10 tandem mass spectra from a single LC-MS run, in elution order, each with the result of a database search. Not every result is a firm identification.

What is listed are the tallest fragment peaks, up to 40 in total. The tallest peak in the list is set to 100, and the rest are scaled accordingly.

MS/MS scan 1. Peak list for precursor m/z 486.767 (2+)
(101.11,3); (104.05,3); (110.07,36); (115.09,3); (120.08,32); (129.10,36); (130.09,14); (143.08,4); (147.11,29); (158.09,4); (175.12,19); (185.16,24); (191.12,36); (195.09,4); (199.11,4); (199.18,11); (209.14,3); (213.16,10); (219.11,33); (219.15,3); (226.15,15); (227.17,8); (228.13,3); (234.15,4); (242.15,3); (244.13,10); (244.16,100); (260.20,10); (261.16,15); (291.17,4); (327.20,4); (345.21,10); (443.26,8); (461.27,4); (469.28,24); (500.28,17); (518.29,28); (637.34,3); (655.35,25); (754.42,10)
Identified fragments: [(147.11, "y1 +K"), (234.15, "y2 +S"), (291.17, "y3 +G"), (461.27, "y5 +GL"), (518.29, "y6 +G"), (655.35, "y7 +H"), (754.42, "y8 +V"), (219.11, "b2 +AF"), (129.10, "y1-H2O"), (130.09, "y1-NH3"), (443.26, "y5-H2O"), (500.28, "y6-H2O"), (637.34, "y7-H2O"), (191.12, "a2"), (195.09, "int(HG)"), (228.13, "int(GGL)"), (101.11, "imm K"), (110.07, "imm H"), (120.08, "imm F")]
Call: AFVHGGLGSK
Reliability: confident
Modifications: none; Share of listed intensity explained: 53%; Measured neutral mass: 971.519 Da

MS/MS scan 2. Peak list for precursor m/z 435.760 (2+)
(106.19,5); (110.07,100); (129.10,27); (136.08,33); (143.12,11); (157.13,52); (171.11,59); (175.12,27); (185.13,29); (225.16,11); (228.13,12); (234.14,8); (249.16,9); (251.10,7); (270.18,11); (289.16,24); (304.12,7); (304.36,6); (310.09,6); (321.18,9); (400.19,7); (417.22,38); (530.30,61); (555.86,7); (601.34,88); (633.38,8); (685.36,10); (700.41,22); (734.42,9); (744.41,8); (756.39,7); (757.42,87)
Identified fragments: [(175.12, "y1 +R"), (289.16, "y3 +GG"), (417.22, "y4 +Q"), (530.30, "y5 +I"), (601.34, "y6 +A"), (700.41, "y7 +V"), (757.42, "y8 +G"), (171.11, "b2 +IG"), (270.18, "b3 +V"), (400.19, "y4-NH3"), (143.12, "a2"), (157.13, "int(AI-CO)"), (185.13, "int(AI)"), (228.13, "int(GVA)")]
Call: IGVAIQGGR
Reliability: confident
Modifications: none; Share of listed intensity explained: 66%; Measured neutral mass: 869.505 Da

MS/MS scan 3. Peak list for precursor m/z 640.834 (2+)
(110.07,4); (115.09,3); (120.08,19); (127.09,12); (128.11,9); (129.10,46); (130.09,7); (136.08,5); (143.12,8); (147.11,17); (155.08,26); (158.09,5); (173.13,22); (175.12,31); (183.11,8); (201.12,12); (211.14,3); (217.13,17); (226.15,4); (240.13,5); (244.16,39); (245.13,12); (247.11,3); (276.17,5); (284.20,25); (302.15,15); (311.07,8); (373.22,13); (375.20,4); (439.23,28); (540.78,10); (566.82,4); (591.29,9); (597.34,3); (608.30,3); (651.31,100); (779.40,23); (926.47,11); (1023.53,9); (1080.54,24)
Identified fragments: [(175.12, "y1 +R"), (439.23, "y3 +TY"), (651.31, "y5 +PD"), (779.40, "y6 +K"), (926.47, "y7 +F"), (1023.53, "y8 +P"), (1080.54, "y9 +G"), (540.78, "y9 2+"), (591.29, "y10 2+ +T"), (201.12, "b2 +VT"), (158.09, "y1-NH3"), (183.11, "b2-H2O"), (240.13, "b3-H2O"), (173.13, "a2"), (127.09, "int(GP-CO)"), (155.08, "int(GP)"), (217.13, "int(PF-CO)"), (226.15, "int(KP)"), (245.13, "int(PF)"), (276.17, "int(FK)"), (302.15, "int(GPF)"), (373.22, "int(PFK)"), (120.08, "imm F"), (136.08, "imm Y")]
Call: VTGPFKPDTYR
Reliability: confident
Modifications: none; Share of listed intensity explained: 70%; Measured neutral mass: 1279.653 Da

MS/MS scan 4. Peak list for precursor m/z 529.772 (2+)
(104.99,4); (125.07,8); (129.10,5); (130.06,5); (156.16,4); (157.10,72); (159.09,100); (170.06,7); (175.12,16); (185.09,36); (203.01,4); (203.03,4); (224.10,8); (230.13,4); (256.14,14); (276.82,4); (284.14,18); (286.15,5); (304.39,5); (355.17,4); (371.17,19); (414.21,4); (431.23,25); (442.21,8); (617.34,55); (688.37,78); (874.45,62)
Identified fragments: [(175.12, "y1 +R"), (431.23, "y4 +GAQ"), (617.34, "y6 +SV"), (688.37, "y7 +A"), (874.45, "y8 +W"), (185.09, "b2 +SP"), (371.17, "b3 +W"), (442.21, "b4 +A"), (286.15, "y2-NH3"), (414.21, "y4-NH3"), (157.10, "a2"), (256.14, "int(PW-CO)"), (284.14, "int(PW)"), (159.09, "imm W")]
Call: SPWASVGAQR
Reliability: probable
Modifications: none; Share of listed intensity explained: 89%; Measured neutral mass: 1057.529 Da

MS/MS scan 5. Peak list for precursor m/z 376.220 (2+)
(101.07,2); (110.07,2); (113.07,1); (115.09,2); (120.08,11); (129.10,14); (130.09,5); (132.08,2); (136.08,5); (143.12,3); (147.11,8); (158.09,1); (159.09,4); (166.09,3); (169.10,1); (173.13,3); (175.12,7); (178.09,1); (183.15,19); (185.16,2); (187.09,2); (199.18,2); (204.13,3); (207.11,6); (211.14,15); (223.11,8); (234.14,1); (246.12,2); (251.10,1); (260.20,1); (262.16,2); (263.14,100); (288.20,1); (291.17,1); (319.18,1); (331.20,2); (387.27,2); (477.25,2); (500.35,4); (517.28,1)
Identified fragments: no assignments
Call: no peptide assigned
Measured neutral mass: 750.425 Da

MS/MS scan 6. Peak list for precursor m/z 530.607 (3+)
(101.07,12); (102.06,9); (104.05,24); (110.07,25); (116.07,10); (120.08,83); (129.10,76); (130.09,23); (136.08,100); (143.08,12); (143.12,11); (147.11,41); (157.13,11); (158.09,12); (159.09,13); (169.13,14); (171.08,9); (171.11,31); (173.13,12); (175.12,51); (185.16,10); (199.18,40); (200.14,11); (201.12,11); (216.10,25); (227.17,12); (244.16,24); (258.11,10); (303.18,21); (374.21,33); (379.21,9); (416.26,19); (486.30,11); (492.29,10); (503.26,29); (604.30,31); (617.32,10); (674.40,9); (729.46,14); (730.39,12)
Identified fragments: [(175.12, "y1 +R"), (303.18, "y3 +GA"), (374.21, "y4 +A"), (503.26, "y5 +E"), (604.30, "y6 +T"), (379.21, "b4"), (492.29, "b5 +L"), (158.09, "y1-NH3"), (674.40, "b7-H2O"), (157.13, "a2"), (258.11, "int(EAG)"), (102.06, "imm E"), (104.05, "imm M"), (110.07, "imm H"), (136.08, "imm Y")]
Call: LAGHLISMYTEAGAR
Reliability: confident
Modifications: none; Share of listed intensity explained: 41%; Measured neutral mass: 1588.799 Da

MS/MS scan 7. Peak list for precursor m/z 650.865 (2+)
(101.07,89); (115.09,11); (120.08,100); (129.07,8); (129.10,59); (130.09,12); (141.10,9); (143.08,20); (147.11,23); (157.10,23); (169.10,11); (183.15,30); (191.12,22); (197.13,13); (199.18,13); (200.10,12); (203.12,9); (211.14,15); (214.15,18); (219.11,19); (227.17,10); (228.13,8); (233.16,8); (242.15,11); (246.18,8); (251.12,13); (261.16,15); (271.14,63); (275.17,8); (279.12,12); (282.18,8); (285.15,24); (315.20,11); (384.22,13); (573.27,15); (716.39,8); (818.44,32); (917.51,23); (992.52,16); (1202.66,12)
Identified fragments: [(147.11, "y1 +K"), (246.18, "y2 +V"), (818.44, "y8"), (917.51, "y9 +V"), (143.08, "b2 +AA"), (271.14, "b3 +Q"), (384.22, "b4 +I"), (129.10, "y1-H2O"), (130.09, "y1-NH3"), (115.09, "a2"), (228.13, "int(GGL)"), (101.07, "imm Q")]
Call: AAQIVGGLMDVVK
Reliability: probable
Modifications: none; Share of listed intensity explained: 43%; Measured neutral mass: 1299.715 Da

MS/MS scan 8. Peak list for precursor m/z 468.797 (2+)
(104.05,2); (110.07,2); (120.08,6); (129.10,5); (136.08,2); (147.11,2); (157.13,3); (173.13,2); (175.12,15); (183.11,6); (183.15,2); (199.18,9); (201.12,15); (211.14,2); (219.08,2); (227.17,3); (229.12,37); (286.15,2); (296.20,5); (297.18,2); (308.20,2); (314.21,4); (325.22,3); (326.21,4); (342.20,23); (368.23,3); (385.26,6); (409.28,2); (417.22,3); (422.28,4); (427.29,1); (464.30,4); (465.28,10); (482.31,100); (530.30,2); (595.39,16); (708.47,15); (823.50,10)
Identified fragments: [(175.12, "y1 +R"), (385.26, "y3 +PL"), (482.31, "y4 +P"), (595.39, "y5 +L"), (708.47, "y6 +L"), (823.50, "y7 +D"), (229.12, "b2 +LD"), (342.20, "b3 +L"), (368.23, "y3-NH3"), (464.30, "y4-H2O"), (465.28, "y4-NH3"), (201.12, "a2"), (314.21, "a3"), (183.15, "int(LP-CO)"), (199.18, "int(LL-CO)"), (211.14, "int(LP)"), (227.17, "int(LL)"), (308.20, "int(LPP)")]
Call: LDLLPPLR
Reliability: confident
Modifications: none; Share of listed intensity explained: 82%; Measured neutral mass: 935.579 Da

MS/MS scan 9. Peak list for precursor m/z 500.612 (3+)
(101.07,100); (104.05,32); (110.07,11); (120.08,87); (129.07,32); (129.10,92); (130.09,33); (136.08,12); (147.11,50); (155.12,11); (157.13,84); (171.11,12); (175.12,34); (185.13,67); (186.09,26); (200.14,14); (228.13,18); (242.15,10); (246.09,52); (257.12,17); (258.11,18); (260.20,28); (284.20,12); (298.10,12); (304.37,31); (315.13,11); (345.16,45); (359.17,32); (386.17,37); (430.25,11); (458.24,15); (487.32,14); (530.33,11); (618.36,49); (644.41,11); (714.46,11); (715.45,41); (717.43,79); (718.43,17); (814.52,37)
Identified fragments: no assignments
Call: unassigned
Measured neutral mass: 1498.814 Da

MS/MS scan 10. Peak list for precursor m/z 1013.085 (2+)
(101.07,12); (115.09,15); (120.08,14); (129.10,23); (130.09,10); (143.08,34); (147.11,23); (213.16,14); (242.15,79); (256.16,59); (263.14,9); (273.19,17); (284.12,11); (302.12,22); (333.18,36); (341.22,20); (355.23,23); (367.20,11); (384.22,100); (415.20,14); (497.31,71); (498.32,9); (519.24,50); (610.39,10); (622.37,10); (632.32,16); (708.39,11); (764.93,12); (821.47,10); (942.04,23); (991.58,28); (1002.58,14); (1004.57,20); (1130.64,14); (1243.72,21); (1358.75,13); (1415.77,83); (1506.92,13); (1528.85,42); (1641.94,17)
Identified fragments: no assignments
Call: no confident match
Measured neutral mass: 2024.155 Da

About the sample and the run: The sample was prepared from Prorocentrum donghaiense. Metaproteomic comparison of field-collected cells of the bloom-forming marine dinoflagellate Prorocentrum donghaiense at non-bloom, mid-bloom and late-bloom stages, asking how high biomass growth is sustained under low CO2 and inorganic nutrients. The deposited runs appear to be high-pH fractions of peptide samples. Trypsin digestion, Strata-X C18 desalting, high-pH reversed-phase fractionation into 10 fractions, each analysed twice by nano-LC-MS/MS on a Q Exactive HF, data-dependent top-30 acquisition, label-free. Experimental condition: material: cells (field phytoplankton); setting: coastal sea, dinoflagellate bloom area; extract: tryptic peptides, high-pH reversed-phase fraction. The sample was digested using trypsin. Note that the data were acquired on Q Exactive HF with HCD fragmentation.